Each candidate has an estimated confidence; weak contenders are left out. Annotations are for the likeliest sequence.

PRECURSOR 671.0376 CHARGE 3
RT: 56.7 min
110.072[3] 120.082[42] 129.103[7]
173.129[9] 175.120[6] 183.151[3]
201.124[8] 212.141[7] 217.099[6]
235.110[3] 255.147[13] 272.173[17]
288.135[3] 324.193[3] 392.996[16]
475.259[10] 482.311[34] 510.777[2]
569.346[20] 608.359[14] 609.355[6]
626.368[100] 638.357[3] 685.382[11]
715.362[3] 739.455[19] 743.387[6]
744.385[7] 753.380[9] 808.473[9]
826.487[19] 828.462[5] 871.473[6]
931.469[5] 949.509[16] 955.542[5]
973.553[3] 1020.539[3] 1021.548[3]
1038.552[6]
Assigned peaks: 175.120 [y1], 272.173 [y2], 482.311 [y4], 569.346 [y5], 626.368 [y6], 739.455 [y7], 826.487 [y8], 973.553 [y9], 324.193 [b3], 638.357 [b6], 753.380 [b7], 1038.552 [b10], 255.147 [y2-NH3], 608.359 [y6-H2O], 808.473 [y8-H2O], 955.542 [y9-H2O], 743.387 [y14-NH3^2], 949.509 [b9-H2O], 475.259 [b9-H2O^2], 1020.539 [b10-H2O], 510.777 [b10-H2O^2], 173.129 [int SL-CO], 201.124 [int SL], 217.099 [int FS-H2O], 235.110 [int FS], 120.082 [Imm-F], 1021.548 [b10-H2O iso1]
Putative peptide: (-17.03)-QVLGKEDLTAFSLGSPLPR - very high
Modifications: cyclisation to pyroglutamate on the N-terminus; Elemental formula: C91H147N23O28; Precursor error: +6.1 ppm; Share of listed intensity explained: 83%; Backbone bonds with an ion: 11 of 18; Source protein: Amine oxidase [copper-containing] 2 (AOC2, O75106); Protein positions: 563-581; Precursor neutral mass: 2010.091 Da

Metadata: In terms of species, the sample is from Homo sapiens. The sample was digested using trypsin. The fragments were produced by HCD.